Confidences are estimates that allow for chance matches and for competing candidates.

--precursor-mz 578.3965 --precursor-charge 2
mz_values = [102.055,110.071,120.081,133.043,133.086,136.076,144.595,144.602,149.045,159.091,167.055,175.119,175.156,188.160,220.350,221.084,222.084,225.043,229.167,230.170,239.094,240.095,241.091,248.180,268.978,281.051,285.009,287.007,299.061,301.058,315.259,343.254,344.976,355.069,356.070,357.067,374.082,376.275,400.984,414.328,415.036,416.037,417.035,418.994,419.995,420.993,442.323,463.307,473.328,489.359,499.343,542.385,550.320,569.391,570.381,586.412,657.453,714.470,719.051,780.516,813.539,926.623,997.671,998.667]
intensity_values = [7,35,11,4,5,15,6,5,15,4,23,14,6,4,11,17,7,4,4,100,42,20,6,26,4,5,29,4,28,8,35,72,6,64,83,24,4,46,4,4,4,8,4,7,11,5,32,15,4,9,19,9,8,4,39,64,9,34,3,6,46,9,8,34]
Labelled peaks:
230.170: cleaved tag
315.259: a1
343.254: b1
376.275: y1
414.328: a2
442.323: b2
489.359: y2
499.343: b3
542.385: a4
569.391: precursor-H2O++
570.381: b4
586.412: y3
657.453: y4
714.470: y5
780.516: b6
813.539: y6
Possible peptides:
1. (+229.16)-IVGAPLK(+229.16), probability 0.99
Modified residues: a TMT 6/10/11-plex tag on the N-terminus and a TMT 6/10/11-plex tag on K7; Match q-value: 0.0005; Protein: Flavodoxin (DQK91_10335, A0A6P1ZH82); Position in protein: 119-125; Protein's organism: Oceanidesulfovibrio marinus; Order not shown by the fragments: none

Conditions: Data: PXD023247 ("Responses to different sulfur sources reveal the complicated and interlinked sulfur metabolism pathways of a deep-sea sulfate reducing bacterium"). The analysed material came from Oceanidesulfovibrio marinus. A sulfate-reducing bacterium isolated from deep-sea cold seep sediment was grown in sulfate-reducing medium with different added sulfur sources (sulfate, thiosulfate, sulfite, sulfide) or incubated in situ at a cold seep versus the laboratory, and its proteome was compared by TMT-labelled quantitative proteomics. The runs are high-pH reverse-phase fractions of a pooled TMT-labelled peptide mixture. Experimental condition: run type: fraction series; strain: CS1; material: cells. Proteolysis was carried out with trypsin. Mass spectrometer Q Exactive Plus, fragmentation HCD.